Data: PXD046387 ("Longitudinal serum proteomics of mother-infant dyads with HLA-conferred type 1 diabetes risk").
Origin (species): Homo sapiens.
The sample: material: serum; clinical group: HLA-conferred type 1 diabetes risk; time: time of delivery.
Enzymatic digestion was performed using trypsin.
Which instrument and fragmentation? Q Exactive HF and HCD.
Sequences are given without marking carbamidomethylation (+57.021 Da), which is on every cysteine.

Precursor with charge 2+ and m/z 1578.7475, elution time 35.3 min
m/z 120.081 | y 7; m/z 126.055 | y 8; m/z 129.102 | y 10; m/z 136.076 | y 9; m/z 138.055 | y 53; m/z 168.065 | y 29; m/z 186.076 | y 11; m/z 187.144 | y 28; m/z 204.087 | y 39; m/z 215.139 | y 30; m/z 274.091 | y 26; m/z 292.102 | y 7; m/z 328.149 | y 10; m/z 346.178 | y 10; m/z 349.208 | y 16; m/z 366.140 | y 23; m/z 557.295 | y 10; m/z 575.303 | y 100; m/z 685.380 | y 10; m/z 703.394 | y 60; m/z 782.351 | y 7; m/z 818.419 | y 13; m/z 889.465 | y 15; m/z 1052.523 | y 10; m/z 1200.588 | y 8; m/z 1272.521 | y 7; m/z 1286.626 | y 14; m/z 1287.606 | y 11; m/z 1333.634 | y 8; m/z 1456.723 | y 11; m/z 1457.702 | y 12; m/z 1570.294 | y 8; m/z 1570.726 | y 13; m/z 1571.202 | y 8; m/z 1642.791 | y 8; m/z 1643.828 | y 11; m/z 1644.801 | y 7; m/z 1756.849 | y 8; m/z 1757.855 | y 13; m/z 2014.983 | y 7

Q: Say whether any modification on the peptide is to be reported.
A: No, nothing to report.

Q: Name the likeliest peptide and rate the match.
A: {"TLMFGSYLDDEKNWGLSFYADKPETTK": 0.99}

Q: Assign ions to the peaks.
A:
mz,ion
120.08,immonium F
129.10,y1-H2O
136.08,immonium Y
187.14,a2
215.14,b2
328.15,internal PET
346.18,b3
349.21,y3
557.30,y5-H2O
575.30,y5
685.38,y6-H2O
703.39,y6
782.35,b7-H2O
818.42,y7
889.47,y8
1052.52,y9
1286.63,y11
1456.72,y13
1642.79,y14
1756.85,y15
1757.86,y15 isotope

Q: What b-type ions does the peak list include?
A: b2 and b3.

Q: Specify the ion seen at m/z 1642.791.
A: The signal at m/z 1642.791 corresponds to y14, namely the last 14 residues (WGLSFYADKPETTK), charge 1+.

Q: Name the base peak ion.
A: What appears at m/z 575.303 is y5, namely the last 5 residues (PETTK), charge 1+.

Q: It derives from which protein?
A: Alpha-1-acid glycoprotein 2 (ORM2, P19652), residues 127 to 153.